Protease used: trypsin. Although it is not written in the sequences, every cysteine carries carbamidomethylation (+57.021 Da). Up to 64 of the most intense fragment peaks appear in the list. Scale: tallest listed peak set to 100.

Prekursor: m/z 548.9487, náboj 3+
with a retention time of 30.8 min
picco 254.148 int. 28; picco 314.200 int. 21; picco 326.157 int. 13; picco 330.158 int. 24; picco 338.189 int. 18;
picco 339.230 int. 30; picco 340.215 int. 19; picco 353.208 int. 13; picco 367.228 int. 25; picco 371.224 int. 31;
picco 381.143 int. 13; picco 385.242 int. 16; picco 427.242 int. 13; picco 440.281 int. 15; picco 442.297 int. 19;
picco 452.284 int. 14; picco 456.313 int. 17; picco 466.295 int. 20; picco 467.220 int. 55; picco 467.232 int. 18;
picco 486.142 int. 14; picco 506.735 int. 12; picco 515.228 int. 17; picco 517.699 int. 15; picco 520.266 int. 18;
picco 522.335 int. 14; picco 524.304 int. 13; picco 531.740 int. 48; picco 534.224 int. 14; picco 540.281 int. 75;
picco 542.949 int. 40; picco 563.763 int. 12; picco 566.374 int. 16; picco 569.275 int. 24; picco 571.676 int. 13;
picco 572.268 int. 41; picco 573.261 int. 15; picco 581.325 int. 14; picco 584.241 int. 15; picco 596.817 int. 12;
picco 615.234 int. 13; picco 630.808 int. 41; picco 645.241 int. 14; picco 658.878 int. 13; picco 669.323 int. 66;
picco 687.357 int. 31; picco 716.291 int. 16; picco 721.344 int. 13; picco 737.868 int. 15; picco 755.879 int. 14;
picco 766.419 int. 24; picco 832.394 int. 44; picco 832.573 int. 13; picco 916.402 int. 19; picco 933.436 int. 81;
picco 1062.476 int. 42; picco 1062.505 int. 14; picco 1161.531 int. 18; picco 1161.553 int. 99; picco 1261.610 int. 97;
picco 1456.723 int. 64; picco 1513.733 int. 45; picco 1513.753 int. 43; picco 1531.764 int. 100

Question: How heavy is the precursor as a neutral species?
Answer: 1643.824 Da, calculated as (m/z − 1.00728) × 3.

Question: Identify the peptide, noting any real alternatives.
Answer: LGTLVVETYENHAAK
Assignment confidence: 0.99

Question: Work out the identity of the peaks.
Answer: y5+ at 540.28 | y6+ at 669.32 | y7+ at 832.39 | y8+ at 933.44 | y8++ at 467.22 | y9+ at 1062.48 | y9++ at 531.74 | y10+ at 1161.55 | y11++ at 630.81 | y12++ at 687.36 | y13++ at 737.87 | y14+ at 1531.76 | b4+ at 385.24 | y6-H2O++ at 326.16 | y8-NH3+ at 916.40 | y10-H2O++ at 572.27 | y13-H2O+ at 1456.72 | y14-H2O+ at 1513.75 | b3-H2O+ at 254.15 | b4-H2O+ at 367.23 | b5-H2O+ at 466.30 | prec-H2O+++ at 542.95 | internal GTLV at 371.22